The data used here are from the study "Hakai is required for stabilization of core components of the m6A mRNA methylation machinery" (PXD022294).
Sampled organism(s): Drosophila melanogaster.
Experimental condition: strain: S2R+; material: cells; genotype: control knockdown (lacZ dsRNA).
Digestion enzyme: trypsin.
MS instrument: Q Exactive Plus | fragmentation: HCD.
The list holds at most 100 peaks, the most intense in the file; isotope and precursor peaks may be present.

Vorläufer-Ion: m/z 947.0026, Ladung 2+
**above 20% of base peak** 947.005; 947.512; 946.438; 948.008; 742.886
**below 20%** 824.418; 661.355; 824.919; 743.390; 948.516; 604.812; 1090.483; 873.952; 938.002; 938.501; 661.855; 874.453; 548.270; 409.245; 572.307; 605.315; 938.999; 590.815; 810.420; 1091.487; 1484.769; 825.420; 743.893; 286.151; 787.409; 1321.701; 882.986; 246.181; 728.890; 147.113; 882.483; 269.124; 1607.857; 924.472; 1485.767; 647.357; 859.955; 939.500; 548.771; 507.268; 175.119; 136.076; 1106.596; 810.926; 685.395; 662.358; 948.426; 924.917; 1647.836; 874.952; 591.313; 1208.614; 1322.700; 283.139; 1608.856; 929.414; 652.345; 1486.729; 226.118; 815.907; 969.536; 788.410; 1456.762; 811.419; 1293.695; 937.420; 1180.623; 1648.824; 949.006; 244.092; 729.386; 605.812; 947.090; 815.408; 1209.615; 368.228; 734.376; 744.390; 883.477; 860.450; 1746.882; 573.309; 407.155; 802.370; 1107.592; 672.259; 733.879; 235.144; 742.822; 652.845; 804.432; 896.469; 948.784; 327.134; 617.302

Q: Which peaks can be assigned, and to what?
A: y1+ +K at 147.11; y2+ +V at 246.18; y3+ +Y at 409.25; y4+ +Y at 572.31; y5+ +L at 685.40; y8+ +GNI at 969.54; y9+ +H at 1106.60; y14+ at 1607.86; y14++ at 804.43; y15++ +R at 882.48; b2+ +ER at 286.15; b5+ +PAY at 617.30; b7+ +AV at 787.41; b8+ +H at 924.47; b10++ +GN at 548.27; b11+ +I at 1208.61; b11++ at 604.81; b12+ +L at 1321.70; b12++ at 661.36; b13+ +Y at 1484.77; b13++ at 742.89; b14+ +Y at 1647.84; b14++ at 824.42; b15+ +V at 1746.88; b15++ at 873.95; b2-NH3+ at 269.12; b12-H2O++ at 652.35; b13-H2O++ at 733.88; b13-NH3++ at 734.38; b14-H2O++ at 815.41; b14-NH3++ at 815.91; a8+ at 896.47; a11+ at 1180.62; a13+ at 1456.76; p-H2O++ at 938.00; p++ at 947.01; internal YY at 327.13; immonium Y at 136.08; b10++ isotope at 548.77; y4+ isotope at 573.31; b11++ isotope at 605.32; b11++ 2nd isotope at 605.81; b12-H2O++ isotope at 652.85; b12++ isotope at 661.86; b12++ 2nd isotope at 662.36; b13++ isotope at 743.39; b13++ 2nd isotope at 743.89; b13++ 3rd isotope at 744.39; b7+ isotope at 788.41; b14++ isotope at 824.92; b14++ 2nd isotope at 825.42; b15++ isotope at 874.45; b15++ 2nd isotope at 874.95; y15++ isotope at 882.99; p-H2O++ isotope at 938.50; p-H2O++ 2nd isotope at 939.00; p-H2O++ 3rd isotope at 939.50; p++ isotope at 947.51; p++ 2nd isotope at 948.01; p++ 3rd isotope at 948.52; y9+ isotope at 1107.59; b11+ isotope at 1209.62; b12+ isotope at 1322.70; b13+ isotope at 1485.77; y14+ isotope at 1608.86

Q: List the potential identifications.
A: {"ERPAYAVHGNILYYVK": "99%"}

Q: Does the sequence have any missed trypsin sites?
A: There are none.

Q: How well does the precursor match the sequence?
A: Calculated m/z: 947.0045; error: -2.0 ppm.

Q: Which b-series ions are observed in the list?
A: b2, b5, b7, b8, b10, b11, b12, b13, b14 and b15.